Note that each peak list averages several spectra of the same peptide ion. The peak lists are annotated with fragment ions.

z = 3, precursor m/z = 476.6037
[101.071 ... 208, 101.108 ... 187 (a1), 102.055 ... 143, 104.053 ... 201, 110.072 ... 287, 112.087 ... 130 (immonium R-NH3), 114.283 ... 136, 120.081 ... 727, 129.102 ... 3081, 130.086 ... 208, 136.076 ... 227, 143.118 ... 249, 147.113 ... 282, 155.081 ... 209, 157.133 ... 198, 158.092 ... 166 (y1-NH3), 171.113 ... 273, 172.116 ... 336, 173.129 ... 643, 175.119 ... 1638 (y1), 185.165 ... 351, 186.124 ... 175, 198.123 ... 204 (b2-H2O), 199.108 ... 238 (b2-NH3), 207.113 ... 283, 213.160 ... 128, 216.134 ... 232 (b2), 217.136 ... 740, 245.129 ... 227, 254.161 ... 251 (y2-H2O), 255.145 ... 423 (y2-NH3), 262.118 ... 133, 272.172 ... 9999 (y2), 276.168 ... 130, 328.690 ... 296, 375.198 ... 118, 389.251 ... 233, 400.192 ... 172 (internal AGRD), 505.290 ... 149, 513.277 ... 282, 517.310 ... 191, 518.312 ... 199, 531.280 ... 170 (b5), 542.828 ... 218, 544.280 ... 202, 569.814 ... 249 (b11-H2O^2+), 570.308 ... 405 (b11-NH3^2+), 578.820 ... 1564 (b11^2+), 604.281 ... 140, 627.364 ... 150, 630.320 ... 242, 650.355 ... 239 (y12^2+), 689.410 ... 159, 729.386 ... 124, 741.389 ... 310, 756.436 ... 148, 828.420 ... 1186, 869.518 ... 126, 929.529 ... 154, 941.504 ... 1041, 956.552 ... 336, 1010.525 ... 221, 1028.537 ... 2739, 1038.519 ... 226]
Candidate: KSISDIIAGRDPR (90%)
Elemental formula: C60H106N20O20
Monoisotopic mass: 1426.7892 Da
Organism: Escherichia coli

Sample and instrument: This sample is of Escherichia coli origin. Fragmentation mode: HCD.